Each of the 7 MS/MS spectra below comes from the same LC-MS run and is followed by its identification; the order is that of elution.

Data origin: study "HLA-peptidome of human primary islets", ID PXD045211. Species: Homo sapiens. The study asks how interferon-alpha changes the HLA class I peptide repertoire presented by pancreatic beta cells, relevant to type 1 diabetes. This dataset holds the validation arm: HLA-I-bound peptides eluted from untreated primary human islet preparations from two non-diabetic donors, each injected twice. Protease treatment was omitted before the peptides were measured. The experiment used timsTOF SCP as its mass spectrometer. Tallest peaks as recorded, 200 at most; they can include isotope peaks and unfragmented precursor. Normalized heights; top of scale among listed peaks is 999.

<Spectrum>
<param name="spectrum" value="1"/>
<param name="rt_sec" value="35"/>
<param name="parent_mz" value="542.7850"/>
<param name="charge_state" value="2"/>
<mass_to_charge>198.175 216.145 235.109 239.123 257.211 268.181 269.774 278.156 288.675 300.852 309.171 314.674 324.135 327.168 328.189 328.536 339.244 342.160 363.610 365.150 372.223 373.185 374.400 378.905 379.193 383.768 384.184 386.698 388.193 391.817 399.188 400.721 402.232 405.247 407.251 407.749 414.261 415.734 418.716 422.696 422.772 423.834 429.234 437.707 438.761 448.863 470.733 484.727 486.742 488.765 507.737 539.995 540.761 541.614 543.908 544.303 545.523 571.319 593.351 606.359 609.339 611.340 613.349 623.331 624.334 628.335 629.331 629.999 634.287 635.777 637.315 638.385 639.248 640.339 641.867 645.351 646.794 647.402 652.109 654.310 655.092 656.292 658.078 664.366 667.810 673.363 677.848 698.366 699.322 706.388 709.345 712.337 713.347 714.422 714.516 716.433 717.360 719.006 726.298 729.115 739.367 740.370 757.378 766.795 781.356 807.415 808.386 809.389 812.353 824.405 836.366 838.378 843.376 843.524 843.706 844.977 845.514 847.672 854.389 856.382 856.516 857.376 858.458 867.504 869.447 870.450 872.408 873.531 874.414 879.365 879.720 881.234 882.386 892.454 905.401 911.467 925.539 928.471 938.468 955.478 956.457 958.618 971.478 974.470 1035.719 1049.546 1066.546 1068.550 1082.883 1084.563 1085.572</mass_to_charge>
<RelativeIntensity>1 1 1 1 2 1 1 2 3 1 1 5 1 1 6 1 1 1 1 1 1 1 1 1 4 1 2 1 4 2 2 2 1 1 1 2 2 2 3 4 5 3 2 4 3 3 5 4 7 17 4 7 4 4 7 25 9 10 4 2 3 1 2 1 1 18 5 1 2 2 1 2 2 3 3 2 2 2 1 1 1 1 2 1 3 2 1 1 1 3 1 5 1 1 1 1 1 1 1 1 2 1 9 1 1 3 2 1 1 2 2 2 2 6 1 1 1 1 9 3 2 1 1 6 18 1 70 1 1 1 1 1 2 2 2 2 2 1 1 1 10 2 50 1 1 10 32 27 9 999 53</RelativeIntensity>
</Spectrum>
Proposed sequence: IVDEGHRMK, probability 85%; else LVDEGAPGKQA, probability 5%
Annotated peaks for the leading candidate: 278.156: y2, 314.674: y5^2+, 328.189: b3, 379.193: y6^2+, 571.319: y4, 628.335: y5, 629.331: y5 isotope, 739.367: y6-H2O, 740.370: y6-H2O isotope, 757.378: y6, 807.415: b7, 854.389: y7-H2O, 872.408: y7, 938.468: b8, 971.478: y8, 1084.563: precursor, 1085.572: precursor isotope

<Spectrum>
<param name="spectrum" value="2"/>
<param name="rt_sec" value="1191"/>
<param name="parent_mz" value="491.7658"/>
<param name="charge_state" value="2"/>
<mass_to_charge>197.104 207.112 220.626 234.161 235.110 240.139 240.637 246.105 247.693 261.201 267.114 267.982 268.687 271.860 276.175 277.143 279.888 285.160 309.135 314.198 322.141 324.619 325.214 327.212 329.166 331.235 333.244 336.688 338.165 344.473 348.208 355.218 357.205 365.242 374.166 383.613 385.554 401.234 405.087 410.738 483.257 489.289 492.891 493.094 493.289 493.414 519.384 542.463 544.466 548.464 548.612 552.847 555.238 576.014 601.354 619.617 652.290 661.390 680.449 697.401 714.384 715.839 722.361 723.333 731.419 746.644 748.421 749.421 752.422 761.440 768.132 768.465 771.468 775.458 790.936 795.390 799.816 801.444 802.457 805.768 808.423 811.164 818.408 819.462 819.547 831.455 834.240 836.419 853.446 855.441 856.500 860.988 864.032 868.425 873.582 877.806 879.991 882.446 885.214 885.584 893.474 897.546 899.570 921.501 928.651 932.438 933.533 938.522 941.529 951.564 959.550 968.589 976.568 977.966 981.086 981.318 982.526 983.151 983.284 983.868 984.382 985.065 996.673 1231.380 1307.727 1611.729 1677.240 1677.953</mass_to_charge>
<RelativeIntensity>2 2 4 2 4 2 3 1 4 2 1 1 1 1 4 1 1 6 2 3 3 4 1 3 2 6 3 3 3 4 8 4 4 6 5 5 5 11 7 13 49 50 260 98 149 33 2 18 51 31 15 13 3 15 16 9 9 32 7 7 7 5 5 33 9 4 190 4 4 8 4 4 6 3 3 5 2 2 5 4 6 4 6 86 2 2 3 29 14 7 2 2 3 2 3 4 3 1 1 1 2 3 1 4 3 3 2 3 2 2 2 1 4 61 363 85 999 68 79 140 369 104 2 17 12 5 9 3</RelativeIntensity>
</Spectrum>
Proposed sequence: YASSKDAIK, probability 90%
Annotated peaks: 207.112: a2, 235.110: b2, 322.141: b3, 331.235: y3, 483.257: precursor-NH3^2+, 652.290: b6, 661.390: y6, 723.333: b7, 748.421: y7, 749.421: y7 isotope, 801.444: y8-H2O, 808.423: a8, 818.408: b8-H2O, 819.462: y8, 836.419: b8, 982.526: precursor

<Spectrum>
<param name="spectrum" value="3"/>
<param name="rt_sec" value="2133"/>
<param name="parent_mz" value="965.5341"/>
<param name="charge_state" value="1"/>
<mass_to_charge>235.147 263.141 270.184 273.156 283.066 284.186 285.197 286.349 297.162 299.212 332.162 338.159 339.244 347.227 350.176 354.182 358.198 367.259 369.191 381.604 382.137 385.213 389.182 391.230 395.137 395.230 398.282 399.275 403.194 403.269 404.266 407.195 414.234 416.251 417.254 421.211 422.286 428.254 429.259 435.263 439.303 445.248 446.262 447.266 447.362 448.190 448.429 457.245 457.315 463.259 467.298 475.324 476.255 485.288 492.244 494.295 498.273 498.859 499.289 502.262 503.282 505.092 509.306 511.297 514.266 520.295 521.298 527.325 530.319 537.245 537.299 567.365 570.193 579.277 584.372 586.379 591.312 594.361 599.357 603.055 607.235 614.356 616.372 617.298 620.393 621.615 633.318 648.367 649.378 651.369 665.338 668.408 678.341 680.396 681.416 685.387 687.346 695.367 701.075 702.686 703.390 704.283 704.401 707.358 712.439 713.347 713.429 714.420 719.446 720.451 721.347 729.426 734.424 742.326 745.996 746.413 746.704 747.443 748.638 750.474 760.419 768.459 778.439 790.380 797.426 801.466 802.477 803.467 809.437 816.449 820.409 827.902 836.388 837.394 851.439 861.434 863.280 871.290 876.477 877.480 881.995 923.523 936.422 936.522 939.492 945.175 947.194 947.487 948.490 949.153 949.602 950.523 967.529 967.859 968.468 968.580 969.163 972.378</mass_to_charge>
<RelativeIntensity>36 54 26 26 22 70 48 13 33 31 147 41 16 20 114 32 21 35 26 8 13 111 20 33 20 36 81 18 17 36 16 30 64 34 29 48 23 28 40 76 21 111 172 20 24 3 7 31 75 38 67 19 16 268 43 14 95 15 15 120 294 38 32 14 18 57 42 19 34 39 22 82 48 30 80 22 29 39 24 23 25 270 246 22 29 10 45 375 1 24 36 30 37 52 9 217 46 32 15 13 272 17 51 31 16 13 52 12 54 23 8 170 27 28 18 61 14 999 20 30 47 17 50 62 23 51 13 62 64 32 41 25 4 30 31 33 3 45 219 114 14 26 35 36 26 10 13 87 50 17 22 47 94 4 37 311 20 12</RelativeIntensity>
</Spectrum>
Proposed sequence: YVSLGKVEA, probability 99%
Annotated peaks: 235.147: a2, 263.141: b2, 285.197: internal GKV, 299.212: internal LGK, 350.176: b3, 398.282: internal LGKV, 414.234: internal GKVE, 428.254: y4-H2O, 435.263: a4, 445.248: b4-H2O, 446.262: y4, 447.266: y4 isotope, 463.259: b4, 485.288: y5-H2O, 502.262: b5-H2O, 503.282: y5, 520.295: b5, 599.357: y6-NH3, 616.372: y6, 648.367: b6, 649.378: b6 isotope, 685.387: y7-H2O, 703.390: y7, 704.401: y7 isotope, 719.446: a7, 720.451: a7 isotope, 729.426: b7-H2O, 747.443: b7, 876.477: b8, 877.480: b8 isotope

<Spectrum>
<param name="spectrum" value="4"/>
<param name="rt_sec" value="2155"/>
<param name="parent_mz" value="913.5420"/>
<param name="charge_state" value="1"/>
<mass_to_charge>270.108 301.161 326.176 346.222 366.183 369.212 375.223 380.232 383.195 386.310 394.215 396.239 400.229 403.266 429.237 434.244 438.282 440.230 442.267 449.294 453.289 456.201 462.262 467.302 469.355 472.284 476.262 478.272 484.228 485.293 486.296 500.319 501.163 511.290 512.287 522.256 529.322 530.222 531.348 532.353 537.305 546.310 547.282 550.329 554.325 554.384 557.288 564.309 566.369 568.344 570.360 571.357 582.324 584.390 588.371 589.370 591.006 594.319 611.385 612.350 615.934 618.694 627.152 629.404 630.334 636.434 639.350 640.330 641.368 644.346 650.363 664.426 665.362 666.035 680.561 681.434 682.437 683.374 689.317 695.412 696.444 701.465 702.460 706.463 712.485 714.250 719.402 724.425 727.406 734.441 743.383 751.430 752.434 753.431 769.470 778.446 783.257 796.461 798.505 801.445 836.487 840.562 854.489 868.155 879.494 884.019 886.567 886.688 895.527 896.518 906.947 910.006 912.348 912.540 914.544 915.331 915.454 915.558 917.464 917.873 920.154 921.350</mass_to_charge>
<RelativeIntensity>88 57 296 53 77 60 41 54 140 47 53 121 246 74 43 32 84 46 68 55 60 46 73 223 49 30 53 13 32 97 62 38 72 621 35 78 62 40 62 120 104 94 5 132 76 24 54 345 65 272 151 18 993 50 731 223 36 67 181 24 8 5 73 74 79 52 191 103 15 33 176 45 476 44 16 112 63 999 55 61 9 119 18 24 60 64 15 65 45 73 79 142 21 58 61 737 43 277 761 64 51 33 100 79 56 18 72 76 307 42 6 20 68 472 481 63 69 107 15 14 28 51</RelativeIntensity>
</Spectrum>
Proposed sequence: DPIGKATLV, probability 99%
Annotated peaks: 326.176: b3, 383.195: b4, 403.266: y4, 467.302: internal PIGKA, 511.290: b5, 512.287: b5 isotope, 531.348: y5, 554.325: a6, 564.309: b6-H2O, 568.344: internal PIGKAT, 570.360: y6-H2O, 571.357: y6-H2O isotope, 582.324: b6, 588.371: y6, 589.370: y6 isotope, 665.362: b7-H2O, 683.374: b7, 701.465: y7, 702.460: y7 isotope, 778.446: b8-H2O, 796.461: b8, 798.505: y8, 895.527: precursor-H2O, 896.518: precursor-NH3

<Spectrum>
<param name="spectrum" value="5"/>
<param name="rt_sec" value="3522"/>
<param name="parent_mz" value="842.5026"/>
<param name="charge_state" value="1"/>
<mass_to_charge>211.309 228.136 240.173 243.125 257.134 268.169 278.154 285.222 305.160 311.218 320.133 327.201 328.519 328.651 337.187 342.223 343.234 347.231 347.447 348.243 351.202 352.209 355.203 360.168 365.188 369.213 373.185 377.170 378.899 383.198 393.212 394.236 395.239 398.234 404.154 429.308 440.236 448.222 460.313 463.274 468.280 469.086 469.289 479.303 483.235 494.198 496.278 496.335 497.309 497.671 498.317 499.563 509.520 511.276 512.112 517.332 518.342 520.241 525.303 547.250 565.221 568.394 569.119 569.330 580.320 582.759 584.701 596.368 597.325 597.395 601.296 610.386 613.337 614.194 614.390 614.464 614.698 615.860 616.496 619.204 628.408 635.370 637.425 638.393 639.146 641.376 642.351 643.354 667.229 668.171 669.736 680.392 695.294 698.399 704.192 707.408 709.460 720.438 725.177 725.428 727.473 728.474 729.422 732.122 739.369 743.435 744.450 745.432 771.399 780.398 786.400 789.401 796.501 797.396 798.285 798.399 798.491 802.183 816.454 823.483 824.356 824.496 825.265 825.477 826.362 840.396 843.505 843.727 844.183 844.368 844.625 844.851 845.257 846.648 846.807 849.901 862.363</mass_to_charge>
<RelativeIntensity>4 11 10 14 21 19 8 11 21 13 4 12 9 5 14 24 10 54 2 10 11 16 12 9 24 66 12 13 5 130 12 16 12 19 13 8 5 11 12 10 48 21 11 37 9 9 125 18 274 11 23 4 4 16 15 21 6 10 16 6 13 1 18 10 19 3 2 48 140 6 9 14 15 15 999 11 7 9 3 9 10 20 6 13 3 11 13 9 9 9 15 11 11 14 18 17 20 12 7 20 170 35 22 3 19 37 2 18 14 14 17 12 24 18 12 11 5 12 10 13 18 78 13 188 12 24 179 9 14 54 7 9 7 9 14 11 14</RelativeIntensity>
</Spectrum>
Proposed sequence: DLPGITKV, probability 99%
Annotated peaks: 268.169: internal LPG, 343.234: internal ITK, 347.231: y3, 355.203: a4, 365.188: b4-H2O, 369.213: internal PGIT, 383.198: b4, 460.313: y4, 468.280: a5, 469.289: a5 isotope, 496.278: b5, 497.309: internal PGITK, 498.317: internal PGITK isotope, 517.332: y5, 518.342: y5 isotope, 569.330: a6, 596.368: y6-H2O, 597.325: b6, 614.390: y6, 707.408: b7-H2O, 709.460: y7-H2O, 725.428: b7, 727.473: y7, 728.474: y7 isotope, 824.496: precursor-H2O, 825.477: precursor-NH3

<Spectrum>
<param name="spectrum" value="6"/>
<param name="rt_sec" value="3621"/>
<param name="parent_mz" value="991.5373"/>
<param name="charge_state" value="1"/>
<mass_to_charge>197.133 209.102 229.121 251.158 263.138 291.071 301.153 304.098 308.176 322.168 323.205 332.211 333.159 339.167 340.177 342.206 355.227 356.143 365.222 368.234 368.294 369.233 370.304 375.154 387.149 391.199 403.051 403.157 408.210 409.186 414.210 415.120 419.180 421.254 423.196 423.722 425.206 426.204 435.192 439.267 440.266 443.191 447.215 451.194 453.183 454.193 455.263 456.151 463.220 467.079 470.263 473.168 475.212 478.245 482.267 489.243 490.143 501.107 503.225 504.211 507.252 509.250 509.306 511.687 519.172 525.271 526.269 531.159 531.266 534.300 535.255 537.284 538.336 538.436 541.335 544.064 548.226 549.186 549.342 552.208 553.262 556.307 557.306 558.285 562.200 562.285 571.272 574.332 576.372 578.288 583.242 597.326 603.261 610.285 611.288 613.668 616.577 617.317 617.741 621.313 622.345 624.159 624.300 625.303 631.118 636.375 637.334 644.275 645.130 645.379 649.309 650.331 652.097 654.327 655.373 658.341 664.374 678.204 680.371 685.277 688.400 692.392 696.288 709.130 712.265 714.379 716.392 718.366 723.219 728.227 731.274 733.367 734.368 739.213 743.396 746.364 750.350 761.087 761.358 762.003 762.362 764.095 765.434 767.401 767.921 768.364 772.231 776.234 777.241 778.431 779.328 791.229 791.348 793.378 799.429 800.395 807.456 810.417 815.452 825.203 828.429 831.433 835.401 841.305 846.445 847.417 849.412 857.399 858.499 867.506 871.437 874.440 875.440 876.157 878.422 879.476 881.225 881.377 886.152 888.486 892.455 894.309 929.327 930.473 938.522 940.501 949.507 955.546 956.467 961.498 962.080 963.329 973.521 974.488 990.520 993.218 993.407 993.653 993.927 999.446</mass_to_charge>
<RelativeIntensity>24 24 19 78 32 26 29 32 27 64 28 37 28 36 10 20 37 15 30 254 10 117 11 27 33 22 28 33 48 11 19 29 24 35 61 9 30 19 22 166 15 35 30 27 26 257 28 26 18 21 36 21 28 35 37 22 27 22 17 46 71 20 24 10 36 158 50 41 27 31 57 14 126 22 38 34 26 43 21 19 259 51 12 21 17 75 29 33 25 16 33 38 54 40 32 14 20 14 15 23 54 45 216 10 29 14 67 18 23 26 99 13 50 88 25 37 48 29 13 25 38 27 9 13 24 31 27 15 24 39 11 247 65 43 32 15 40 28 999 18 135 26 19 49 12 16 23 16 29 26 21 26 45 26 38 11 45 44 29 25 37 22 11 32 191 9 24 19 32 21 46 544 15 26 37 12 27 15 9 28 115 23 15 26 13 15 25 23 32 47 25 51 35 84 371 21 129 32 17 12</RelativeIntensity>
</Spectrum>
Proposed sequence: (pyro)-QLNDVAHLV, probability 99%
Annotated peaks: 209.102: internal AH, 308.176: internal VAH, 339.167: b3, 368.234: y3, 369.233: y3 isotope, 421.254: y4-H2O, 423.196: internal DVAH, 426.204: a4, 439.267: y4, 440.266: y4 isotope, 454.193: b4, 525.271: a5, 526.269: a5 isotope, 535.255: b5-H2O, 538.336: y5, 553.262: b5, 624.300: b6, 625.303: b6 isotope, 733.367: a7, 734.368: a7 isotope, 761.358: b7, 762.362: b7 isotope, 767.401: y7, 846.445: a8, 874.440: b8, 875.440: b8 isotope, 974.488: precursor-NH3

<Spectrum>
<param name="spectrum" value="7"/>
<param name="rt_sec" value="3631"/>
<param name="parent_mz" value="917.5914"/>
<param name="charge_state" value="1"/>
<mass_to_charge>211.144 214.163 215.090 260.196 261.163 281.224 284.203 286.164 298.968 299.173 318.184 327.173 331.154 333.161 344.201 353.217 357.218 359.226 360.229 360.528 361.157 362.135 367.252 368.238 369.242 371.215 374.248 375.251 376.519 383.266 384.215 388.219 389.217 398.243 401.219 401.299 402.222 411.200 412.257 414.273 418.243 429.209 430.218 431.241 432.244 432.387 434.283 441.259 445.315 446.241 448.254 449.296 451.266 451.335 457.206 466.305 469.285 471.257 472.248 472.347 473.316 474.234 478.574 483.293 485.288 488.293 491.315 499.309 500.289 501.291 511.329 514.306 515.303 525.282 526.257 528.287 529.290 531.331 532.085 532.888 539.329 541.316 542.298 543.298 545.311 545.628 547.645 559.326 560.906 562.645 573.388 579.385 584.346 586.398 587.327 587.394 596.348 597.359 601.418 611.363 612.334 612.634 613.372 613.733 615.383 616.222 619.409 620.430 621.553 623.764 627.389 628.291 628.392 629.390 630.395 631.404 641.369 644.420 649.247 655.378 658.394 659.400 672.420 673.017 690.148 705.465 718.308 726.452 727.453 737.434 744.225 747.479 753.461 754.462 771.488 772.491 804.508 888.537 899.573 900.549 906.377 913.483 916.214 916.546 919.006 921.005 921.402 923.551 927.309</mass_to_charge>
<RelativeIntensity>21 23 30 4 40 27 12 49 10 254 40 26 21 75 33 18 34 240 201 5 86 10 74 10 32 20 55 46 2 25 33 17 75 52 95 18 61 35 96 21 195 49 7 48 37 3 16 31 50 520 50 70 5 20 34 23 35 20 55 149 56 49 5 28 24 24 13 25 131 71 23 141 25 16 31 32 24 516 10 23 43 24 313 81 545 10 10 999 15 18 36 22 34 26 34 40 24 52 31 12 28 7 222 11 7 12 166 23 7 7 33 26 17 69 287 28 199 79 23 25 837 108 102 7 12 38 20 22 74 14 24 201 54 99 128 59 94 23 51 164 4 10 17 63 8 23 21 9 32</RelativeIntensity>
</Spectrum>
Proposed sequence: LGQFLVLK, probability 98%
Annotated peaks: 260.196: y2, 261.163: internal FL, 299.173: b3, 333.161: internal GQF, 360.229: internal FLV, 389.217: internal QFL, 418.243: a4, 429.209: b4-NH3, 430.218: b4-NH3 isotope, 446.241: b4, 472.347: y4, 473.316: internal FLVL, 488.293: internal QFLV, 531.331: a5, 541.316: b5-H2O, 542.298: b5-NH3, 543.298: b5-NH3 isotope, 559.326: b5, 630.395: a6, 631.404: a6 isotope, 641.369: b6-NH3, 658.394: b6, 659.400: b6 isotope, 747.479: y6, 753.461: b7-H2O, 754.462: b7-NH3, 771.488: b7, 772.491: b7 isotope, 804.508: y7, 899.573: precursor-H2O, 900.549: precursor-NH3